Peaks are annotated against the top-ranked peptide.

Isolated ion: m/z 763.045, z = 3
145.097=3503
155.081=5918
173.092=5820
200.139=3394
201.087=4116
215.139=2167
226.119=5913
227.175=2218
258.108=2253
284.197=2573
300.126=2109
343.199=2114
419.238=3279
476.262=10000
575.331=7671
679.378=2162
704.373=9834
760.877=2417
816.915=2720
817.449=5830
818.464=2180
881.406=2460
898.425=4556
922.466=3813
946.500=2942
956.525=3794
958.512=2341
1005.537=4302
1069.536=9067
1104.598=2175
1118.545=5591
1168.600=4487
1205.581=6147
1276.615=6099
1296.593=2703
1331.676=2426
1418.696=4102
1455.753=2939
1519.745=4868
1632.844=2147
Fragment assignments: y3 +PFR 419.238 | y4 +G 476.262 | y5 +V 575.331 | y6 +E 704.373 | y7 +I 817.449 | y8 +E 946.500 | y10 +GD 1118.545 | y11 +S 1205.581 | y12 +A 1276.615 | b3 +NGQ 300.126 | b9 898.425 | b9-NH3 881.406 | int GP 155.081 | int EA 201.087 | int AVL 284.197 | int AIAS 343.199
ID: NGQAVLDEAIASGDEIEVGPFR
Match confidence: confident
Not ruled out: none close
Modified residues: none | Molecular formula: C98H155N27O36 | Calculated mass: 2286.1128 Da | Matched intensity: 49% | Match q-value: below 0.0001
Looks chimeric with: ATAEGLILTSYVFNELM(ox)SGKK (3+), giving b2 173.092 | y6 679.378 | y8 922.466 | y9 1069.536 | y10 1168.600 | y12 1418.696 | y13 1519.745

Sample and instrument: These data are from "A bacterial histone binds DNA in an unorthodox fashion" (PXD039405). Cleavage enzyme: trypsin. Fragmentation technique: HCD.